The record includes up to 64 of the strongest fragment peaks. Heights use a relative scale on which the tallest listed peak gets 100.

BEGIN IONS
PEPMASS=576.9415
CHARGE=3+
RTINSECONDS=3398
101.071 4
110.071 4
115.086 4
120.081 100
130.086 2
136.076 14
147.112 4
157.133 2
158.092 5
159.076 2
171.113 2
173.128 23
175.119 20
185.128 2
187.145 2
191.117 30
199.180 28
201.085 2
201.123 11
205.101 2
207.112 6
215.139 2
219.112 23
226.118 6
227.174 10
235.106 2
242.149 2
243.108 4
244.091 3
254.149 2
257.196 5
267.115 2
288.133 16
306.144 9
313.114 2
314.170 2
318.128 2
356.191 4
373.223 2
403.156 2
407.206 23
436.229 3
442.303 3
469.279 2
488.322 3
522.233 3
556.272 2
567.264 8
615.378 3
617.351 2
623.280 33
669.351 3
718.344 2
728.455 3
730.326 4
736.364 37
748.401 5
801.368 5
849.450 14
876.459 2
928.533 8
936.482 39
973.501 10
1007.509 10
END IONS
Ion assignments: 120.081: imm. F | 136.076: imm. Y | 158.092: y(1)-NH3 | 175.119: y(1) | 242.149: internal-LGA | 356.191: internal-NLGA | 436.229: y(3) | 567.264: y(4) | 730.326: y(5) | 801.368: y(6)
Potential peptides:
#1 NGGNLGATGSVAYMFNR (0.90)
PTMs: none
Elemental formula: C73H113N23O24S
Calculated mass: 1727.8050 Da
Precursor mass error: -1.3 ppm
Share of listed intensity explained: 28%
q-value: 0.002
Observed mass: 1727.803 Da
Likely interfering peptide: FASLLTDTMR (2+, m/z 577.80): 219.112: b(2) | 306.144: b(3) | 407.206: y(3) | 522.233: y(4) | 623.280: y(5) | 736.364: y(6) | 849.450: y(7) | 936.482: y(8) | 1007.509: y(9)

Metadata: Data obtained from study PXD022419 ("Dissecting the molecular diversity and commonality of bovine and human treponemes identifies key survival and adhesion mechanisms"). Sample conditions: material: cell pellet. Protease used: trypsin. Run on Q Exactive.